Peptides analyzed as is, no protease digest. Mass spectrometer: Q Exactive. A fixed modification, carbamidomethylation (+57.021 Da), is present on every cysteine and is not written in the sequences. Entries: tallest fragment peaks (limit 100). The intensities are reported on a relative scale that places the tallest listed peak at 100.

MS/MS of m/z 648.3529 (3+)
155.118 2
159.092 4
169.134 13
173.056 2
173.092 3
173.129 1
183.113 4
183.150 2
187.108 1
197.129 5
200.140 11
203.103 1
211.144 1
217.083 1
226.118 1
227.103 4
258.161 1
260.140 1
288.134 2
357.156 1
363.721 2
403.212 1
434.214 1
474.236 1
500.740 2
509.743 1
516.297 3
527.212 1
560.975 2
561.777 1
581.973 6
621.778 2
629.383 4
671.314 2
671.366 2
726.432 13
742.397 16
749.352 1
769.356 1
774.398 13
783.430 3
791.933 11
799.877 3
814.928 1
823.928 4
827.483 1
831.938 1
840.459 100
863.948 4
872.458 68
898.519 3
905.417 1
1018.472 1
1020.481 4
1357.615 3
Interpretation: AKPVSQMRM(ox)ATPLLMRP, weak; else AKPVSQM(ox)RMATPLLMRP, weak
The peaks do not settle the modification site.
Protein: H-2 class II histocompatibility antigen gamma chain (Cd74, P04441)
Organism: Mus musculus
Fragment assignments, taking the likeliest candidate:
- 840.459: y15-CH4SO++
- 872.458: y15++
- 742.397: b7+
- 774.398: y13++
- 169.134: internal-PV-CO
- 726.432: y6+
- 200.140: b2+
- 791.933: y14-CH4SO++
- 581.973: y15+++
- 197.129: internal-PV
- 863.948: y15-NH3++
- 823.928: y14++
- 183.113: b2-NH3+
- 629.383: y5+
- 516.297: y4+
- 173.092: internal-AT
- 898.519: y8+
- 363.721: y6++
- 183.150: internal-PL-CO
- 827.483: y7+
- 403.212: y3+
- 814.928: y14-H2O++
- 211.144: internal-PL
- 187.108: internal-VS